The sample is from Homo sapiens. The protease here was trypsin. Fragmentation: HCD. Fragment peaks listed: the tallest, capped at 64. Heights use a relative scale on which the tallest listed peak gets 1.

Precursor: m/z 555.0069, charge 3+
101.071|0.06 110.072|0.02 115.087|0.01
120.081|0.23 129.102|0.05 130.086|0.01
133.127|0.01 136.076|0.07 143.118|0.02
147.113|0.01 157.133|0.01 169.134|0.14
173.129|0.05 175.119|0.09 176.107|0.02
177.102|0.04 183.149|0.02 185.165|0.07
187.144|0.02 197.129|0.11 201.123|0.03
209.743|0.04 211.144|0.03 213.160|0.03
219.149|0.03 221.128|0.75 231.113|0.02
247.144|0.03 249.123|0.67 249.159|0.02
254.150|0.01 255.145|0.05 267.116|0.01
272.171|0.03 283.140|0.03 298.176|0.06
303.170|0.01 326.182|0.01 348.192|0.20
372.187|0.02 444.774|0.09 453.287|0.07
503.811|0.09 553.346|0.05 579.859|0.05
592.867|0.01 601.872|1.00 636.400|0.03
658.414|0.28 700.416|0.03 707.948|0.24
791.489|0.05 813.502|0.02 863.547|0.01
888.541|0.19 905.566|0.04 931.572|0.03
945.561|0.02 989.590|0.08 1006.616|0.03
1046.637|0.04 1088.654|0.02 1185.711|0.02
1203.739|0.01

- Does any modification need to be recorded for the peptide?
  Negative.

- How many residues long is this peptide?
  15 residues.

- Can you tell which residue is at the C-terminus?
  Arginine, R.

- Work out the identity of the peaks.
    120.081 immonium F
  169.134 PV-CO internal
  173.129 VT-CO internal
  175.119 y1+
  183.149 LP-CO internal
  185.165 VL-CO internal
  197.129 PV internal
  201.123 VT internal
  211.144 LP internal
  213.160 VL internal
  219.149 FV-CO internal
  221.128 a2+
  231.113 b2-H2O+
  247.144 FV internal
  249.123 b2+
  255.145 y2-NH3+
  272.171 y2+
  298.176 PVT internal
  326.182 y3-NH3+
  348.192 b3+
  444.774 y8-NH3++
  453.287 y8++
  503.811 y9++
  553.346 y10++
  592.867 y11-H2O++
  601.872 y11++
  658.414 y12++
  707.948 y13++
  791.489 y7-NH3+
  888.541 y8-NH3+
  905.566 y8+
  989.590 y9-NH3+
  1006.616 y9+
  1088.654 y10-NH3+
  1185.711 y11-NH3+

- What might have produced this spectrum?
    TFVLPVTPPRLVAPR (99%)

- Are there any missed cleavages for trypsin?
  1, on the C-terminal side of R10.

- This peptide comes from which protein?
  Intercellular adhesion molecule 3 (ICAM3, P32942), residues 215 to 229.